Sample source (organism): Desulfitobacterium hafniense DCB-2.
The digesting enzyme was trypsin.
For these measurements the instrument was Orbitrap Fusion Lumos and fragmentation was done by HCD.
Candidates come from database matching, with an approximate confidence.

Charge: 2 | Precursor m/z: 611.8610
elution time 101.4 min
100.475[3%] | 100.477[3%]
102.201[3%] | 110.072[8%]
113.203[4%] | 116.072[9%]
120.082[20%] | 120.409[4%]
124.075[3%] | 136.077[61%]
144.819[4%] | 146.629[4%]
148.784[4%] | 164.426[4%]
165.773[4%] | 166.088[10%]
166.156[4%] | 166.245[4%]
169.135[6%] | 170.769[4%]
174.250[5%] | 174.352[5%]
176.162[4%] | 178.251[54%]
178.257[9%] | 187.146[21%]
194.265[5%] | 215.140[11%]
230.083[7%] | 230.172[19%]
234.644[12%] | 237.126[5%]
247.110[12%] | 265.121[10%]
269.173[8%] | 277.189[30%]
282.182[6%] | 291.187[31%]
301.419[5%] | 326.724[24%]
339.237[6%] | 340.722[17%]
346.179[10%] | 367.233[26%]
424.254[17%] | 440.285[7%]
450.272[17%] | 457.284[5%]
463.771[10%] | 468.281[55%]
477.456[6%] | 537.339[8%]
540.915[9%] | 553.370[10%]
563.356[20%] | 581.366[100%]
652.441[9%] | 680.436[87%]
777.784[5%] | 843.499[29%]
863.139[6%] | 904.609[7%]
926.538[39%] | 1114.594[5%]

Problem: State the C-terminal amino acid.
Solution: F (phenylalanine).

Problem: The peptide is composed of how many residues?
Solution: 8 residues long.

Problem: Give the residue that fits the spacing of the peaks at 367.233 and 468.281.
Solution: Between the peaks lies a gap of 101.048, matching threonine (T), for which the residue mass is 101.048.

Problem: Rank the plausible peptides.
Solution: [TMT6plex]-HTLVYTIF
Estimated confidence: confident

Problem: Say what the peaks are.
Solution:
110.072	H immonium
120.082	F immonium
136.077	Y immonium
166.088	y1
187.146	internal TL-CO
215.140	internal TL
230.172	intact tag
237.126	internal YT-CO
247.110	internal YT-H2O
265.121	internal YT
339.237	a1
340.722	b4 2+
367.233	b1
440.285	a2
450.272	b2-H2O
463.771	b6-H2O 2+
468.281	b2
553.370	a3
563.356	b3-H2O
581.366	b3
652.441	a4
680.436	b4
843.499	b5
926.538	b6-H2O

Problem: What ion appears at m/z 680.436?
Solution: Peak m/z 680.436 -> b4: the first 4 residues (HTLV), charge 1+.

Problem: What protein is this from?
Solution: histidine kinase (Dhaf_2939, B8FYN9), residues 393 to 400.

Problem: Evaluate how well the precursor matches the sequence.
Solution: theoretical_mz=611.8553; error=+9.3 ppm.

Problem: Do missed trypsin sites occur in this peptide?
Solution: Missed cleavages: none.